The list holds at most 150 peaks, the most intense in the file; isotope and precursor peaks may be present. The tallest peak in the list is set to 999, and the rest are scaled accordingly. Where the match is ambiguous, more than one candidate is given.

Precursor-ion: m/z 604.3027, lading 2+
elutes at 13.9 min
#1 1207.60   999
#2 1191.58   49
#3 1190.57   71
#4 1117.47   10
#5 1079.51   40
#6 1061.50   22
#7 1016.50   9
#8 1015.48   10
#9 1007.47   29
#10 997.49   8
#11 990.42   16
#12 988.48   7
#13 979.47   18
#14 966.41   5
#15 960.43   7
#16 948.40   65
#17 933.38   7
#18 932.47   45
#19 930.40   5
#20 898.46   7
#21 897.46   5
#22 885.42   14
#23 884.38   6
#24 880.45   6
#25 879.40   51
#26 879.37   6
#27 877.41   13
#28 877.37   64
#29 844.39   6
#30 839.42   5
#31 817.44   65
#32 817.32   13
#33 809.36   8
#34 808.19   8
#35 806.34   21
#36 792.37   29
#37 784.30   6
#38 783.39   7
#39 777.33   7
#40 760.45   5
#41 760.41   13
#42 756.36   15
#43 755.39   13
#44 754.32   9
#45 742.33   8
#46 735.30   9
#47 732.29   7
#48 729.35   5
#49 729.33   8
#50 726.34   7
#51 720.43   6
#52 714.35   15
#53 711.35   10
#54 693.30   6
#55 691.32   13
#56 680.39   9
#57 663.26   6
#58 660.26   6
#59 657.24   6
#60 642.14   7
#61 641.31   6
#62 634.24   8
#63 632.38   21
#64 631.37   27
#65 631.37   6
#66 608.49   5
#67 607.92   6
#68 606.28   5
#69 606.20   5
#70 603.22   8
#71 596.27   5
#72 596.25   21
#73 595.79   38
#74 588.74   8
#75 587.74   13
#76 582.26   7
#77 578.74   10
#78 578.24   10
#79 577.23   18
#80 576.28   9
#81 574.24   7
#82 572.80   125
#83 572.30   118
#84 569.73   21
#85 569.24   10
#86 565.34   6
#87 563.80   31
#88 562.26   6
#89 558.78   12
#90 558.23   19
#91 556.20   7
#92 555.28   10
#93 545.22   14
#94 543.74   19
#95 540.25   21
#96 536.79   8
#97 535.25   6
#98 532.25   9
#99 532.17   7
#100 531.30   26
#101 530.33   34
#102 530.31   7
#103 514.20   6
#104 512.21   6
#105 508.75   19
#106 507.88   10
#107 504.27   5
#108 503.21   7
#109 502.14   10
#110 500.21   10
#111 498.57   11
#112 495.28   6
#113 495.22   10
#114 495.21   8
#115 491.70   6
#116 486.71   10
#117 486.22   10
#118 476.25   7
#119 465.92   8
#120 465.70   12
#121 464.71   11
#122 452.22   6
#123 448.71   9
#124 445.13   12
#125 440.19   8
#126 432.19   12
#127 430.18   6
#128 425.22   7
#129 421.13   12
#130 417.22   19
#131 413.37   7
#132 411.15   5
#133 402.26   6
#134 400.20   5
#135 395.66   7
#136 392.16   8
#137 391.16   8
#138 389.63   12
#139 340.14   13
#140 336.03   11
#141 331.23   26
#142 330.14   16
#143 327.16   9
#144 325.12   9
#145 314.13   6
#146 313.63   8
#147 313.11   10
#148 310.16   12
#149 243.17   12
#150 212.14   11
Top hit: KM(ox)DGETGAAAIK (0.99)
Mods: oxidation on M2 | Molecular formula: C49H86N14O19S | Calculated mass: 1206.5914 Da | Mass error: -0.5 ppm | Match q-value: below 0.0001 | From protein: Uncharacterized protein (CCNA_01125, A0A0H3C8Q0) | Location: 26-37 | Protein's organism: Caulobacter vibrioides | Stretches of unproven order: none
Annotation:
y3	331.23
y4	402.26
y6	530.33
y7	631.37
y8	760.41
y9	817.44
y10	932.47
y11	1079.51
y11^2+	540.25
b3	391.16
b5	577.23
b7	735.30
b8	806.34
b9	877.37
b10	948.40
b11	1061.50
y2-NH3	243.17
b2-CH4SO	212.14
b3-CH4SO	327.16
b4-H2O	430.18
b6-H2O	660.26
b8-CH4SO	742.33
b10-H2O	930.40
b10-H2O^2+	465.70
b11-CH4SO	997.49
precursor-CH4SO^2+	572.30
precursor-NH3^2+	595.79
precursor	1207.60
precursor-CH4SO^2+ iso1	572.80
y7 iso1	632.38

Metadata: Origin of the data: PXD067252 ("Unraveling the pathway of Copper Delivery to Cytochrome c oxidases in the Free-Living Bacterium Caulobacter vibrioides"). Species of origin: Caulobacter vibrioides NA1000. Sample conditions: strain: NA1000; material: whole cells. Peptides were produced with trypsin as the protease. The peptides were measured on timsTOF Pro.